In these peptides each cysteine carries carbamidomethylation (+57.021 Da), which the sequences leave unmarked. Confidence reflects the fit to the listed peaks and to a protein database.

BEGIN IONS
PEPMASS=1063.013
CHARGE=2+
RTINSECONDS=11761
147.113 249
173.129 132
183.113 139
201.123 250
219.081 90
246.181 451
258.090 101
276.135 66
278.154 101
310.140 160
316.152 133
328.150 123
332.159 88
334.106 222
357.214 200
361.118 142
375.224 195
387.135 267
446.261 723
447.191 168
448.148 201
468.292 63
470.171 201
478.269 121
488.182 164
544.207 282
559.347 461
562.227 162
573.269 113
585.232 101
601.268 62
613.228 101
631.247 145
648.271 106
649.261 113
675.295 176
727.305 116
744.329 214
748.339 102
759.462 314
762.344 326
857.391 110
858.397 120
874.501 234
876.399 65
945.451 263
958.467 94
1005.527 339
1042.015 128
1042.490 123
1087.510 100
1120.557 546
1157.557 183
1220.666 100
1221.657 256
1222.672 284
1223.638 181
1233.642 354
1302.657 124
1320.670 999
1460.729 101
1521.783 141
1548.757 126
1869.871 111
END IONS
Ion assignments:
y1	147.113
y2	246.181
y3	375.224
y4	446.261
y5	559.347
y7	759.462
y9	1005.527
y10	1120.557
y11	1233.642
y12	1320.670
b2	201.123
b4	447.191
b6	648.271
b13 2+	727.305
y3-H2O	357.214
y12-H2O	1302.657
y13-NH3	1460.729
b2-H2O	183.113
b5-NH3	544.207
a2	173.129
int. SM	219.081
int. SLD	316.152
int. SR(+0.98)S	332.159
int. SMD	334.106
int. MDN	361.118
int. SMDN	448.148
Leading candidate: LSMDNSR(+0.98)SLDMDSIIAEVK [99%]
Mods: citrullination on R7
Elemental formula: C87H149N23O34S2
Calculated monoisotopic mass: 2124.0079 Da
Matched intensity: 56%
Protein match: Keratin, type II cytoskeletal 8 (KRT8, P05787)
Location: 246-264
Protein's organism: Homo sapiens
Precursor neutral mass: 2124.011 Da

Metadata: The sample was sourced from Homo sapiens. Conditions of this sample: material: colon mucosa biopsy (sigmoid); clinical group: healthy control; method: nanoLC C18, Q Exactive Plus, positive DDA, label-free. How were the ions fragmented? By HCD.